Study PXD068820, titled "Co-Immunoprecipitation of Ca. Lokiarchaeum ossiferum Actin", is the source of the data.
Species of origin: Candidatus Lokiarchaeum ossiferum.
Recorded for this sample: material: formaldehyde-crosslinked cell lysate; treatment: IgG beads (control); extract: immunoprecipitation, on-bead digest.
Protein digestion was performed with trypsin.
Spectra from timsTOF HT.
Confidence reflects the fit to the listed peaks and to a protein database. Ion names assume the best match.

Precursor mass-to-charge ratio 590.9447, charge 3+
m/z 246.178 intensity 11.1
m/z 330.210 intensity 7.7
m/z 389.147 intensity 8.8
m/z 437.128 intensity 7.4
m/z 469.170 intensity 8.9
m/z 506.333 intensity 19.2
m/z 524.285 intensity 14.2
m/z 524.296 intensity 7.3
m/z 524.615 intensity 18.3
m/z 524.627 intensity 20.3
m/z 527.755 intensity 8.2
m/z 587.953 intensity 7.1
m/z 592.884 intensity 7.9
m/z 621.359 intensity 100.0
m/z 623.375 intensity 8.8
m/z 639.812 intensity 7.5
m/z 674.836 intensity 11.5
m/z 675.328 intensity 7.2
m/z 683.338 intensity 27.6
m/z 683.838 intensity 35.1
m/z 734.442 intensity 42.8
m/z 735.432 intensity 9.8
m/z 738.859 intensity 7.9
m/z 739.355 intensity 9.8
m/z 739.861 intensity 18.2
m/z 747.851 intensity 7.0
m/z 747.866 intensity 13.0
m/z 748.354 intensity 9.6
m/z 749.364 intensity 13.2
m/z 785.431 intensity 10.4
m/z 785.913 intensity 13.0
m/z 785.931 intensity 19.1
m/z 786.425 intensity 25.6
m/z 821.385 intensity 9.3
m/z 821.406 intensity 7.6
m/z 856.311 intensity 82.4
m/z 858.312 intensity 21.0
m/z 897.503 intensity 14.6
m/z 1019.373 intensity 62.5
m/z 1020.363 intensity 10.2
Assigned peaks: 246.178 -> y2 +VK, 506.333 -> y4 +FI, 621.359 -> y5 +D, 734.442 -> y6 +L, 897.503 -> y7 +Y, 639.812 -> y10++ +HED, 683.338 -> y11++ +S, 747.866 -> y12++ +E, 821.385 -> y13++ +F, 674.836 -> y11-NH3++, 738.859 -> y12-H2O++, 739.355 -> y12-NH3++, 856.311 -> b7-H2O, 1019.373 -> b8-H2O, 683.838 -> y11++ isotope
Best match: EFESHEDYLDFIVK
Confidence: very strong
Modified residues: none
Molecular formula: C82H115N17O27
Intensity explained: 60%
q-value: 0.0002
Protein match: Imidazolonepropionase (NEF87_001146, A0ABY6HMX3)
Neutral mass: 1769.812 Da